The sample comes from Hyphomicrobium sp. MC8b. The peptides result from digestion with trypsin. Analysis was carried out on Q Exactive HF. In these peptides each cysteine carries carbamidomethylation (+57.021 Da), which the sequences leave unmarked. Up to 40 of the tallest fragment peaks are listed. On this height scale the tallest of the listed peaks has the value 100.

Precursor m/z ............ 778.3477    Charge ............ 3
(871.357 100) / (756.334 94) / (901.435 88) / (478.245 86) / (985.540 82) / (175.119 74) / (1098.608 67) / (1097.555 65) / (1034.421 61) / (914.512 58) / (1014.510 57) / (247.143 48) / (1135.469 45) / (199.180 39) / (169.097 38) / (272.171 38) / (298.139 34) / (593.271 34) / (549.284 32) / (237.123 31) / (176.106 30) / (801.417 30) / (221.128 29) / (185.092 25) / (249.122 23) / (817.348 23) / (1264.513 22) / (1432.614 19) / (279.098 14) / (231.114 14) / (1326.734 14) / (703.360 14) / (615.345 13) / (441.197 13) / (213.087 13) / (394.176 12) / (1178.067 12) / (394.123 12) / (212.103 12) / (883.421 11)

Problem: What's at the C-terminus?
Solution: Arginine, written R.

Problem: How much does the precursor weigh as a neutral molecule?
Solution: 2332.021 Da, which is the difference m/z − 1.00728 multiplied by 3.

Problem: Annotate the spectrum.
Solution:
- 175.119: y1 +R
- 478.245: y4 +MAT
- 593.271: y5 +D
- 756.334: y6 +Y
- 871.357: y7 +D
- 1034.421: y8 +Y
- 1135.469: y9 +T
- 1264.513: y10 +E
- 1432.614: y12 +PA
- 249.122: b2 +FT
- 901.435: b8
- 231.114: b2-18
- 394.176: b3-18
- 883.421: b8-18
- 221.128: a2
- 169.097: int. PA
- 279.098: int. YD
- 298.139: int. PAE
- 394.123: int. DYD

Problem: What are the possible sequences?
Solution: FTYSSLTTPAETYDYDMATR
Estimated probability: 99%

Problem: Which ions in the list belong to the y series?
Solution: y1, y4, y5, y6, y7, y8, y9, y10 and y12.

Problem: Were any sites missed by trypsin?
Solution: None present.